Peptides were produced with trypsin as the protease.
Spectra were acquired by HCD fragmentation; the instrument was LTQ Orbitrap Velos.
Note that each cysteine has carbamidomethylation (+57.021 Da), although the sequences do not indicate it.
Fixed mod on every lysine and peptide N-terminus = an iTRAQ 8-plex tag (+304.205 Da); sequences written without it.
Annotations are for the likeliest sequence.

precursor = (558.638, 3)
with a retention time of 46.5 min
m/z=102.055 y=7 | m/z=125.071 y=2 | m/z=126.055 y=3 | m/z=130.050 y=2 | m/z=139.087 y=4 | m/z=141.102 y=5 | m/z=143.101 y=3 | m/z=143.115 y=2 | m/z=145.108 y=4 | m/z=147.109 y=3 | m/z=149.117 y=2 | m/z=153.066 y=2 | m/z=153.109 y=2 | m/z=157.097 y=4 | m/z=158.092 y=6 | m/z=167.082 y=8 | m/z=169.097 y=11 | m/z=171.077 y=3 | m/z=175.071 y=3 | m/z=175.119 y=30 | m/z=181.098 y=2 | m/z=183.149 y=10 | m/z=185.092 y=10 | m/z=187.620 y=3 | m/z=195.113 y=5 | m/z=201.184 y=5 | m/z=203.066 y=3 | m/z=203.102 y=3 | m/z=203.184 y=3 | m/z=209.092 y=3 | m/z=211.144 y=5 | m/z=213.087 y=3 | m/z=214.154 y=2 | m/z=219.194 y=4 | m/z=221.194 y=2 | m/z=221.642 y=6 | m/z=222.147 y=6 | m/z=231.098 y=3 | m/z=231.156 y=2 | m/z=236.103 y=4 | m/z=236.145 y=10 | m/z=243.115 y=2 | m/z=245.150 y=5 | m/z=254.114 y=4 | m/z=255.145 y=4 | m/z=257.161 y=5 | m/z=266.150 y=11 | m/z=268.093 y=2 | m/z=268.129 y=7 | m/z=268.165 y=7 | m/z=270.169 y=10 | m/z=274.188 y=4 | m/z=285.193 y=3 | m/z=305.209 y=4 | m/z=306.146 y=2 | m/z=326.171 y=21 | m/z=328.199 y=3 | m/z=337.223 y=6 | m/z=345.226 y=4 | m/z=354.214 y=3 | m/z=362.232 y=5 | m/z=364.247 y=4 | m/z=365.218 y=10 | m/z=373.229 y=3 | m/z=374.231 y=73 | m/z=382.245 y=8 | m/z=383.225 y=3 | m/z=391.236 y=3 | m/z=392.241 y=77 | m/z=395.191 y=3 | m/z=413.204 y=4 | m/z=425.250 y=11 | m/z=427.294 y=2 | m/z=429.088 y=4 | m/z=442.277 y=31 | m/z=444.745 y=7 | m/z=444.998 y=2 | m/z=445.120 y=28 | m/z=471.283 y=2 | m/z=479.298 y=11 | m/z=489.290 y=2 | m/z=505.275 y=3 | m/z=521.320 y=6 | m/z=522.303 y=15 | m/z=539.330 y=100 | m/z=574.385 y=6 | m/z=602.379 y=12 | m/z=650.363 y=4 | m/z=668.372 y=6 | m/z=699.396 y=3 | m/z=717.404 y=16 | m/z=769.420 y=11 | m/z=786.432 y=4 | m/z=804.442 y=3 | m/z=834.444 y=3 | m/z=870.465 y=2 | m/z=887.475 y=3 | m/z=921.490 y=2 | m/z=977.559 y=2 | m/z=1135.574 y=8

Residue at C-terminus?
It is arginine (R).

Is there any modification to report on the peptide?
No, nothing to report.

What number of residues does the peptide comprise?
It has 13 residues.

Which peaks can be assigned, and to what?
539.330: y5+, 392.241: b1+, 442.277: y4+, 175.119: y1+, 326.171: y6-NH3++, 717.404: b4+, 522.303: y5-NH3+, 602.379: b3+, 425.250: y4-NH3+, 266.150: int. PPA, 169.097: int. PA, 769.420: y7+, 365.218: int. PPAV, 183.149: int. PL-CO, 270.169: y5++, 185.092: int. TT-H2O, 1135.574: b8+, 102.055: imm E, 268.165: int. PAV, 668.372: y6+, 221.642: y4++, 574.385: a3+, 158.092: y1-NH3+, 141.102: int. PA-CO, 195.113: int. PP, 211.144: int. PL, 257.161: y2-NH3+, 650.363: y6-H2O+, 364.247: a1+, 345.226: y3+, 274.188: y2+, 413.204: int. PLDS, 786.432: b5-H2O+, 305.209: tag ion, 175.071: int. DS-CO, 203.102: int. TT, 203.066: int. DS, 213.087: int. TE-H2O, 328.199: y3-NH3+, 395.191: int. EPPA, 699.396: b4-H2O+, 804.442: b5+, 231.098: int. TE, 887.475: b6-H2O+, 471.283: b2-H2O+, 870.465: y8+, 489.290: b2+

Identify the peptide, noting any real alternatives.
SPLDSTTEPPAVR
How sure: very high
Could also be: none close